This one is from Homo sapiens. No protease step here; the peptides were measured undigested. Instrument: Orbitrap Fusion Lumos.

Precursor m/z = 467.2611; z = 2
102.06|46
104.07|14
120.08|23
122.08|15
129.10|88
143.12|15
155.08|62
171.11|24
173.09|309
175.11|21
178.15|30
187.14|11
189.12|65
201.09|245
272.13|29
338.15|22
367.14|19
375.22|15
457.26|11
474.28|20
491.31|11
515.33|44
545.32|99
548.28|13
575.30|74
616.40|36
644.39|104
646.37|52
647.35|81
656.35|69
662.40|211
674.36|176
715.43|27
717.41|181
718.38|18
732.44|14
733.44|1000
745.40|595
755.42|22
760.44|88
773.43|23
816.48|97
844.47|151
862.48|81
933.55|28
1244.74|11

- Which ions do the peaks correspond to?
  y2 = 189.12, y5 = 515.33, y6 = 662.40, y7 = 733.44, y8 = 862.48, b2 = 201.09, b3 = 272.13, b5 = 575.30, b6 = 674.36, b7 = 745.40, b8 = 844.47, y2-H2O = 171.11, b6-H2O = 656.35, a2 = 173.09, a6 = 646.37, a7 = 717.41, a8 = 816.48, internal AFR = 375.22, internal AFRV = 474.28, imm. E = 102.06, imm. F = 120.08

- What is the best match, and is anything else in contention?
    AEAFRVAVA (confident, 99%)

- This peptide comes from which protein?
  Hyaluronidase-1 (HYAL1, Q12794), residues 267 to 275.

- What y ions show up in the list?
  y2, y5, y6, y7 and y8.

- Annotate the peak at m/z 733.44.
  m/z 733.44 corresponds to y7, i.e. the last 7 residues (AFRVAVA), charge 1+.